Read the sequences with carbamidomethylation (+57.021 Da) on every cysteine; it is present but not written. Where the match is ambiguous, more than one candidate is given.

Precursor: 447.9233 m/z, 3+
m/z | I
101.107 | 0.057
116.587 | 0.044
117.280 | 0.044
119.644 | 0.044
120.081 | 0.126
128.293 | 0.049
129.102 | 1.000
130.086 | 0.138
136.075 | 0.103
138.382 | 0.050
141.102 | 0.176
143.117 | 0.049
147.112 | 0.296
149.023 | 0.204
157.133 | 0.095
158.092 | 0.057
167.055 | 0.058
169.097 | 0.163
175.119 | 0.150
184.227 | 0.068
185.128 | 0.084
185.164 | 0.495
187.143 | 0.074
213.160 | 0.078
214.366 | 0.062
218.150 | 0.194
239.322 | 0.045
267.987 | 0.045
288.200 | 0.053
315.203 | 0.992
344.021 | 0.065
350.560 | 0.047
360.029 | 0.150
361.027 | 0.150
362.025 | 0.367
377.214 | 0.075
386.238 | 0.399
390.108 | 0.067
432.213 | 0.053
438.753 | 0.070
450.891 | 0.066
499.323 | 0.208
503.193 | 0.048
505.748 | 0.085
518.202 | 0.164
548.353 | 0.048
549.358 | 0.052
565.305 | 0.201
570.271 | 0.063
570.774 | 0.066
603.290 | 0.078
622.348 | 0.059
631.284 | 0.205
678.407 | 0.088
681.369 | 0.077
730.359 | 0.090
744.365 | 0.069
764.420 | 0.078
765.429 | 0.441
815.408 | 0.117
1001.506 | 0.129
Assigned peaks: y1 at 147.112, y2 at 218.150, y3 at 315.203, y4 at 386.238, y5 at 499.323, y10 at 1001.506, y11 2+ at 565.305, b2 at 213.160, b7 at 730.359, y1-H2O at 129.102, y1-NH3 at 130.086, a2 at 185.164, internal-DCGG at 390.108, Imm-K at 101.107
ID: VIKDCGGLIAPAK
Match confidence: 99%
Mods: only the fixed ones; Precursor error: -0.4 ppm; Explained intensity: 48%; Bond coverage: 8 of 12; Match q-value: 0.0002; Source protein: Oxidoreductase molybdopterin-binding domain-containing protein (ASPBRDRAFT_173972, A0A1L9UNY7); Protein positions: 280-292; Order not shown by the fragments: V1-I2, D4-G7

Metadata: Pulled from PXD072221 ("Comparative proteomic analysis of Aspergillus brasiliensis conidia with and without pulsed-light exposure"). The biological source of the sample is Aspergillus brasiliensis CBS 101740. Experimental condition: strain: CBS 101740; material: conidia; treatment: pulsed light; dose: 1.24 J/cm2. Digestion protease: trypsin. MS instrument: Q Exactive HF.